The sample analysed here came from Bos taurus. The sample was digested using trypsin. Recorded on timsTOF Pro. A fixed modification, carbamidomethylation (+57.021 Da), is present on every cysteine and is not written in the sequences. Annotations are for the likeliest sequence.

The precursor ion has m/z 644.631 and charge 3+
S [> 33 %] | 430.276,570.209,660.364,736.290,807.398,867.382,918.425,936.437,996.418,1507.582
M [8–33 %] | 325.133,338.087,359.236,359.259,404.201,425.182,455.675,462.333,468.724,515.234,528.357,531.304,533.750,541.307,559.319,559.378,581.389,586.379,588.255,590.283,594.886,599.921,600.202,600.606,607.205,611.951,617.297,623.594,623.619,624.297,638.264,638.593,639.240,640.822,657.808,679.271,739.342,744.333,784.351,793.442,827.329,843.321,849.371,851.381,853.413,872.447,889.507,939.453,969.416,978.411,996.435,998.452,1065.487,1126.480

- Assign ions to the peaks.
    325.133 b_6-H2O++
  359.236 y_3
  404.201 y_7++
  430.276 y_4
  468.724 y_8++
  541.307 y_5-H2O
  559.319 y_5
  570.209 b_5
  624.297 y_11-H2O++
  660.364 y_6
  736.290 b_7-H2O
  739.342 y_13++
  807.398 y_7
  849.371 b_8-H2O
  867.382 b_8
  872.447 y_8-CH4SO
  918.425 y_8-H2O
  936.437 y_8
  978.411 b_9-H2O
  996.435 b_9
  1065.487 y_9

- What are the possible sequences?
  DHTTDPSLEEM(ox)TEAALR, probability 90%

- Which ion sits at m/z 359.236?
  The peak at m/z 359.236 comes from y_3, that is, the last 3 residues (ALR), charge 1+.

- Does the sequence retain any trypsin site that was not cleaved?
  No site was missed.